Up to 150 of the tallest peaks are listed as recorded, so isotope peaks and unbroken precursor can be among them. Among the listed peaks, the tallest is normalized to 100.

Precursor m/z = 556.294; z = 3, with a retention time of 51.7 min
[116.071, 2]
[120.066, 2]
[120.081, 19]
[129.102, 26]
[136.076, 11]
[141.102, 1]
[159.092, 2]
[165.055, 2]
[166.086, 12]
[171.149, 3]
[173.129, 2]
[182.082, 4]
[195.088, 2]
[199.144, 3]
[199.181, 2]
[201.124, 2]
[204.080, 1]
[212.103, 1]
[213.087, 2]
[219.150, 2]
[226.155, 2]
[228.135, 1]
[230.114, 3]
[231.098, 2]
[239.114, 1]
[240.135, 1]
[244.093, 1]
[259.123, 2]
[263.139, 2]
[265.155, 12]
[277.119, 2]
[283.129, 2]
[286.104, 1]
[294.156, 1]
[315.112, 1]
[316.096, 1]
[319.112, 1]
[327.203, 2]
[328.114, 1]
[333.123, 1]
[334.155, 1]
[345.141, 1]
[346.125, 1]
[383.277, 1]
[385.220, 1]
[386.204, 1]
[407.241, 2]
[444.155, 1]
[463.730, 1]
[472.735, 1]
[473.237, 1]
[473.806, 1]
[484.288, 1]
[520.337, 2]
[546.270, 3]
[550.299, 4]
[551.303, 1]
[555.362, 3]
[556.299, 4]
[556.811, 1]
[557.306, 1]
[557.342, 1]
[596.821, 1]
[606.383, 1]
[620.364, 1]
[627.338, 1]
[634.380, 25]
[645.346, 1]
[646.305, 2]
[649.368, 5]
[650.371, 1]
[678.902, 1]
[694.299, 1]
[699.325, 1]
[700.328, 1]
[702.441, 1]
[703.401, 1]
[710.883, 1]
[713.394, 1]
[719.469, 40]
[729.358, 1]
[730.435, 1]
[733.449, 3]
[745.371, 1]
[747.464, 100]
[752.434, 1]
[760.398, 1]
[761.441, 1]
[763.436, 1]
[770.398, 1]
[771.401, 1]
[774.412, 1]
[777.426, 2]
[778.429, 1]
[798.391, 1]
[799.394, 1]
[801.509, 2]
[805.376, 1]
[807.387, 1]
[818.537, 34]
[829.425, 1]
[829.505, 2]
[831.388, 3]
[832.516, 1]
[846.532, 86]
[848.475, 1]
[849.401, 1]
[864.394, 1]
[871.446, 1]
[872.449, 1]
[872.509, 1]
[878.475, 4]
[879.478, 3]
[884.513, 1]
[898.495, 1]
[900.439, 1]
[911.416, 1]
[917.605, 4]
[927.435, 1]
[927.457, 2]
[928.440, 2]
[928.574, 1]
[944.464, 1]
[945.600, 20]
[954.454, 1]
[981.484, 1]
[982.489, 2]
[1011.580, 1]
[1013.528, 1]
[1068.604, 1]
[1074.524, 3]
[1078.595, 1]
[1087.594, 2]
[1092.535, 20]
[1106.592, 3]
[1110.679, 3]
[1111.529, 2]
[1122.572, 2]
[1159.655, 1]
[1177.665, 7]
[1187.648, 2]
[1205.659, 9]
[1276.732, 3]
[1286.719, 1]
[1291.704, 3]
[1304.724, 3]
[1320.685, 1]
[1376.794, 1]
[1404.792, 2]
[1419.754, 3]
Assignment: HGVLHTKFWVVDQT (strong, 90%)
PTMs: none; Elemental formula: C78H115N21O20; Share of listed intensity explained: 12%; Backbone bonds with an ion: 9 of 13; Protein match: 5'-3' exonuclease PLD3 (PLD3, Q8IV08); Order not shown by the fragments: H1-G2, H5-T6, K7-W9
Fragment annotation:
120.066  y1
120.081  imm. F
159.092  imm. W
195.088  b2
230.114  y2-H2O
231.098  y2-NH3
294.156  b3
345.141  y3-H2O
346.125  y3-NH3
407.241  b4
556.299  parent(3+)
627.338  b6-H2O
645.346  b6
729.358  y6-H2O
774.412  b13(2+)
1078.595  a9
1106.592  b9
1177.665  a10
1187.648  b10-H2O
1205.659  b10
1276.732  a11
1286.719  b11-H2O
1304.724  b11
1419.754  b12

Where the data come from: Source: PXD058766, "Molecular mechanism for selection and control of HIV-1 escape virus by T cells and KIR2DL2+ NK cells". The study covers Homo sapiens and Human immunodeficiency virus 1. The sample: strain: CD4.221-C*12:02; material: B lymphoblastoid cells; treatment: HIV-1 NL4-3 PolV472A infection; genotype: virus Pol V472A mutant; time: 3 days post infection; extract: HLA class I peptides (W6/32 immunoprecipitation); fraction: even fraction pool. The analysis was done without digesting the sample with a protease. These spectra were measured on Q Exactive HF.